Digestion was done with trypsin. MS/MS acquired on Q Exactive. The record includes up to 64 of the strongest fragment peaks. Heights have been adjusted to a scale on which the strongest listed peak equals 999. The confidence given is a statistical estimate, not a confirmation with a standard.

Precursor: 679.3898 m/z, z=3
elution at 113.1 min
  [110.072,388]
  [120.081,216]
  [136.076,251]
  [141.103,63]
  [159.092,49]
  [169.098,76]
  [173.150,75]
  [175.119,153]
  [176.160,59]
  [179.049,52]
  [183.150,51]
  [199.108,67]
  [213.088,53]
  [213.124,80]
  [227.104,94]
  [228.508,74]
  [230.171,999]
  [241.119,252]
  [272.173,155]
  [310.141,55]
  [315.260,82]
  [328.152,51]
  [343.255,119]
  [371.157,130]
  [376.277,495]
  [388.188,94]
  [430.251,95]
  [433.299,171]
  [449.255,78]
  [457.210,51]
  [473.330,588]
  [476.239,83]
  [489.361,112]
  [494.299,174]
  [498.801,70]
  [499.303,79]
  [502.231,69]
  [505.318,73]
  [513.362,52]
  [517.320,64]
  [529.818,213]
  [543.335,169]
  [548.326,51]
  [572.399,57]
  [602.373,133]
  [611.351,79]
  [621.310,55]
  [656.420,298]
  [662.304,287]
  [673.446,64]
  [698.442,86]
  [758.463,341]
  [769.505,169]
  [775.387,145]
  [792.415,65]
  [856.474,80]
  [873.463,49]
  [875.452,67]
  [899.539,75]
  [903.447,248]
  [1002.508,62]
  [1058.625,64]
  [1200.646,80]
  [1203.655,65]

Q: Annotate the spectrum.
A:
376.277,y1 +K[+229.1629]
505.318,y2 +E
602.373,y3 +P
494.299,b5++
1058.625,b6 +A
529.818,b6++
611.351,b7++ +Y
769.505,b3-H2O
136.076,immonium Y
230.171,whole tag

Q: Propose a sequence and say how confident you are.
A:
#1 [+229.1629]-K[+229.1629]AEAEAYVNPEK[+229.1629] (99%)

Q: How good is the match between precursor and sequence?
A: The error is -4.1 ppm, given a calculated m/z of 679.3926.

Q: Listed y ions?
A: y1, y2 and y3.

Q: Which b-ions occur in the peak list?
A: b5, b6 and b7.

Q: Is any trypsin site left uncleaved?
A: 1 found, after K1.